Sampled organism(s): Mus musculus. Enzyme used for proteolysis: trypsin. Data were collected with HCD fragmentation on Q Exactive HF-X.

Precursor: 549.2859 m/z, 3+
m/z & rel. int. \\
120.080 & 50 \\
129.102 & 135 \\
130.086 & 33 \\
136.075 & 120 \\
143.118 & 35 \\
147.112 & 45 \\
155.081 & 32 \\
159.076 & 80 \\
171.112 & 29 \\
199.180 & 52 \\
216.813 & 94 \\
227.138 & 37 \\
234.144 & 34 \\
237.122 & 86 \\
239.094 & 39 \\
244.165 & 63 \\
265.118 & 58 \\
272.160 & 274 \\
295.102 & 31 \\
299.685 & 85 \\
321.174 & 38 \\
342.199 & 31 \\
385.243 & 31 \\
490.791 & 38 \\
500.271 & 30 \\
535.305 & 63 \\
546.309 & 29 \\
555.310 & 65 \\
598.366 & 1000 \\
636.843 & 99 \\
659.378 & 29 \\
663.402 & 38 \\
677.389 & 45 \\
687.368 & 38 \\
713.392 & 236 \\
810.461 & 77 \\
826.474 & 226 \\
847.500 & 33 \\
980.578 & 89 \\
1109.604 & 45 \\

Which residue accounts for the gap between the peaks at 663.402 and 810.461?
It works out to 147.059, which fits phenylalanine (F) (residue mass 147.068).

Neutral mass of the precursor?
Subtract 1.00728 from the m/z and multiply the result by 3: 1644.836 Da.

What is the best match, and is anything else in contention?
NGTTYEGIFKTLSSK, 0.99

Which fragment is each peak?
120.080 = imm F, 129.102 = y(1)-H2O, 130.086 = y(1)-NH3, 136.075 = imm Y, 147.112 = y(1), 234.144 = y(2), 321.174 = y(3), 490.791 = y(9)(2+), 535.305 = y(5), 546.309 = y(10)-H2O(2+), 555.310 = y(10)(2+), 636.843 = y(11)(2+), 663.402 = y(6), 687.368 = y(12)(2+), 810.461 = y(7), 980.578 = y(9), 1109.604 = y(10)

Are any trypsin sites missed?
n = 1; after K10.

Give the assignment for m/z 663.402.
Assignment for m/z 663.402: y(6), i.e. the last 6 residues (KTLSSK), charge 1+.